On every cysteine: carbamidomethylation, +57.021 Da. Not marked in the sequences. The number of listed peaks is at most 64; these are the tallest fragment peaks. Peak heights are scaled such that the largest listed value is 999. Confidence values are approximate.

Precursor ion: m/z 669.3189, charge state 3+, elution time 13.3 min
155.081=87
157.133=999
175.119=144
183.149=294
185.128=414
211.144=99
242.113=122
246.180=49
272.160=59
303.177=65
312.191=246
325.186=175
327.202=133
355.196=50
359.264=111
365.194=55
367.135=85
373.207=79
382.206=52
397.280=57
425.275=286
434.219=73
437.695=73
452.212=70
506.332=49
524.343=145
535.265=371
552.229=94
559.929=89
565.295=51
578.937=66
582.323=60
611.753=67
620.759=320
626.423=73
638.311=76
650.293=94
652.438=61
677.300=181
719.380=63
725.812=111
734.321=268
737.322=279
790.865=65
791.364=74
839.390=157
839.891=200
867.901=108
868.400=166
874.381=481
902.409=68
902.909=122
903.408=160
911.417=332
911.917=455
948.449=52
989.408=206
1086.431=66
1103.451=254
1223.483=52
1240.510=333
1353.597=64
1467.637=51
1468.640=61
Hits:
* ALSGPINIHNDHSDTMGAR: 0.99
PTMs: none | Formula: C82H132N28O29S | Intensity explained: 82% | Bond coverage: 16 of 18 | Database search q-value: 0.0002 | Species: Acetivibrio thermocellus | Residues whose order the peaks leave open: A1-L2, G17-A18
What each peak is: 155.081: int. GP; 157.133: a2; 175.119: y1; 183.149: int. PI-28; 185.128: b2; 211.144: int. PI; 242.113: int. SGP; 272.160: b3; 303.177: y3; 325.186: int. PIN; 355.196: int. LSGP; 365.194: int. NIH; 367.135: int. HND; 382.206: int. GPIN; 434.219: y4; 437.695: y8^2; 535.265: y5; 552.229: y10^2; 578.937: y16^3; 611.753: y11-18^2; 620.759: y11^2; 650.293: y6; 677.300: y12^2; 725.812: y13-17^2; 734.321: y13^2; 737.322: y7; 790.865: y14^2; 791.364: y14^2 isotope; 839.390: y15^2; 839.891: y15^2 isotope; 867.901: y16^2; 868.400: y16^2 isotope; 874.381: y8; 902.409: y17-18^2; 902.909: y17-17^2; 903.408: y17-17^2 isotope; 911.417: y17^2; 911.917: y17^2 isotope; 989.408: y9; 1086.431: y10-17; 1103.451: y10; 1223.483: y11-17; 1240.510: y11; 1353.597: y12; 1467.637: y13; 1468.640: y13 isotope

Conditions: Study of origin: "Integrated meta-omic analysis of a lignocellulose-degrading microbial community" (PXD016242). Sample conditions: organism: SEM1b microbial consortium (Ruminiclostridium thermocellum, Coprothermobacter proteolyticus, Methanothermobacter thermautotrophicus and others); material: cells from culture; medium: spruce cellulose medium; time: 18 h. Proteins were cut into peptides with trypsin. Spectra were recorded on Q Exactive using HCD fragmentation.